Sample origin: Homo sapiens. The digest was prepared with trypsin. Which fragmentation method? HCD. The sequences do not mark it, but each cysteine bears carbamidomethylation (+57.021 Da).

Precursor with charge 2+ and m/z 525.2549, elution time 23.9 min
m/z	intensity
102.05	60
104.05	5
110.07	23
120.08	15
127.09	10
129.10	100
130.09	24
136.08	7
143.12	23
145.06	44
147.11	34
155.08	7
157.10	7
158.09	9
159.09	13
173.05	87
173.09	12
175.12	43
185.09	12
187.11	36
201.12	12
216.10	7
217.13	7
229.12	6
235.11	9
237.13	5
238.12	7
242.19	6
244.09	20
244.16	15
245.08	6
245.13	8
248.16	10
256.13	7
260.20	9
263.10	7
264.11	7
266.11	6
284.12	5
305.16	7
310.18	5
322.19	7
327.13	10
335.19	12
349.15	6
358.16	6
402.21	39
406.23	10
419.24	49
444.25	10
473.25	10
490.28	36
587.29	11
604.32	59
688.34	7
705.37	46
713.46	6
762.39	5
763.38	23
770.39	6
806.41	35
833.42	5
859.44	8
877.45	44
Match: (+43.01)-EATTNAPFR [99%]
Modified residues: carbamylation on the N-terminus; Molecular formula: C44H68N14O16; Monoisotopic mass: 1048.4938 Da; Bond coverage: 8 of 8
Ion assignments:
  175.12 y1 +R
  322.19 y2 +F
  419.24 y3 +P
  490.28 y4 +A
  604.32 y5 +N
  705.37 y6 +T
  806.41 y7 +T
  877.45 y8 +A
  173.05 b1 +(+43.01)-E
  244.09 b2 +A
  158.09 y1-NH3
  305.16 y2-NH3
  402.21 y3-NH3
  473.25 y4-NH3
  587.29 y5-NH3
  688.34 y6-NH3
  859.44 y8-H2O
  327.13 b3-H2O
  145.06 a1
  216.10 a2
  155.08 internal AT-H2O
  173.09 internal AT
  217.13 internal PF-CO
  245.13 internal PF
  102.05 imm. E
  120.08 imm. F